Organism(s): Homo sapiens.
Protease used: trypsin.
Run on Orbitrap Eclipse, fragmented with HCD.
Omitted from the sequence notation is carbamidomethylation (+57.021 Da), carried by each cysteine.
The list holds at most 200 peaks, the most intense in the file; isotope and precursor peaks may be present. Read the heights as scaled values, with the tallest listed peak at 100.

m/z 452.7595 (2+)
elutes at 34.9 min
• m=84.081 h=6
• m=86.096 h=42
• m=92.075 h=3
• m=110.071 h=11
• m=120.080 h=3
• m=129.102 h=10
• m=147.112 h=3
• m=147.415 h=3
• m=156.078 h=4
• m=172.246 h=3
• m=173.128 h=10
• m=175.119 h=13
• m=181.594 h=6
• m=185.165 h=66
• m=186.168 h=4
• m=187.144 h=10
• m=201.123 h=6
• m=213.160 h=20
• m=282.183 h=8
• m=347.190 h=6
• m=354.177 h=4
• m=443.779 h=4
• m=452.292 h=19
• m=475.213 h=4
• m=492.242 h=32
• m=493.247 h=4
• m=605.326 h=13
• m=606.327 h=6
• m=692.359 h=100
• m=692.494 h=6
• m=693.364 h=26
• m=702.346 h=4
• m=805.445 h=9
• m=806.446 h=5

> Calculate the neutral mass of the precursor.
Result 903.504 Da; calc: (m/z − 1.00728) × 2.

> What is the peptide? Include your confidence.
VLSISTER, probability 99%

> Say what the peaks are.
imm. L/I: 86.10
internal LS-CO: 173.13
y1+: 175.12
a2+: 185.17
a2+ 13C: 186.17
internal LS: 201.12
b2+: 213.16
b3-H2O+: 282.18
y4-NH3+: 475.21
y4+: 492.24
y4+ 13C: 493.25
y5+: 605.33
y5+ 13C: 606.33
y6+: 692.36
y6+ 13C: 693.36
y7+: 805.45
y7+ 13C: 806.45

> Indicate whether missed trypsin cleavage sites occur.
It has none.

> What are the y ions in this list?
y1, y4, y5, y6 and y7.